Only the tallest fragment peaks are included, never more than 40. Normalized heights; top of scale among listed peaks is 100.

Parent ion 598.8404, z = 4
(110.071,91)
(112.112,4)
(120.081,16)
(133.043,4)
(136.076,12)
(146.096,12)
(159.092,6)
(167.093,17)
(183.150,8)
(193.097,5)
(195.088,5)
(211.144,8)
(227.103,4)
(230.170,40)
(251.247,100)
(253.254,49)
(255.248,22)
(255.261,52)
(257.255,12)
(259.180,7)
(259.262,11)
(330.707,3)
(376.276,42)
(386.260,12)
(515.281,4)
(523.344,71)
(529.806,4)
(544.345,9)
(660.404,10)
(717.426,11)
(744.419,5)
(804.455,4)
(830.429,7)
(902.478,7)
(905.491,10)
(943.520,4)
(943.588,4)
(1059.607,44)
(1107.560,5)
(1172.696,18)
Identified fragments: 110.07 (imm H) | 523.34 (y2) | 1059.61 (b5) | 376.28 (y1) | 230.17 (cleaved tag) | 1172.70 (b6) | 167.09 (int GH-28) | 120.08 (imm F) | 717.43 (y4) | 660.40 (y3) | 195.09 (int GH) | 744.42 (b9(2+)) | 1107.56 (y8) | 804.46 (y5) | 330.71 (y3(2+))
Leading candidate: [+229.1629]-K[+229.1629]LEDDIISDTSGHFK[+229.1629]
Chance of being right: 99%
Alternatives: n/a
Modifications: a TMT 6/10/11-plex tag on the N-terminus, a TMT 6/10/11-plex tag on K1 and a TMT 6/10/11-plex tag on K15
Chemical formula: C98[13C]12H177N22[15N]3O33
Precursor error: +3.0 ppm
Bond coverage: 9 of 14
Neutral mass: 2391.332 Da

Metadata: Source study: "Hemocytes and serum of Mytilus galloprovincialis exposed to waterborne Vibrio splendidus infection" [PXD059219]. Taxonomy: Mytilus galloprovincialis. Conditions of this sample: run type: fraction series; material: hemocytes; tmt mix: 5 control and 5 Vibrio splendidus infected pools; fraction: high pH fraction 6. Protein digestion was performed with trypsin. Run on LTQ Orbitrap Elite.